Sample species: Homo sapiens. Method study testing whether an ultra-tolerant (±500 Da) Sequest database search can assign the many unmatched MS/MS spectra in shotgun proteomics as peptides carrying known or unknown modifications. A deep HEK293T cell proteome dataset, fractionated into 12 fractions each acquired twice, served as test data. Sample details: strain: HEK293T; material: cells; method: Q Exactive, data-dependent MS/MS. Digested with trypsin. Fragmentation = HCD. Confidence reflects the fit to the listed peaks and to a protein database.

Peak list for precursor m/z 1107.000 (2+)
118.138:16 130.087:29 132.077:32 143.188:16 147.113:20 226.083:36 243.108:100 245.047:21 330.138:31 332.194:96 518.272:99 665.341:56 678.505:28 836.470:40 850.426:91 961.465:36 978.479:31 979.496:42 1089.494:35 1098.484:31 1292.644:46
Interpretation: NQSQGYNQWQQGQFWGQK isolated at M+1
Est. probability: 30%
Next best: NQSQGYN[+0.9840]QWQQGQFWGQK, probability 25%; NQSQGYNQ[+0.9840]WQQGQFWGQK, probability 20%; NQSQ[+0.9840]GYNQWQQGQFWGQK, probability 10%
Neutral mass: 2211.985 Da (M+1 peak)
Marked peaks under the best match: 147.113 is y1 | 332.194 is y3 | 518.272 is y4 | 665.341 is y5 | 850.426 is y7 | 978.479 is y8 | 243.108 is b2 | 330.138 is b3 | 130.087 is y1-NH3 | 961.465 is y8-NH3 | 226.083 is b2-NH3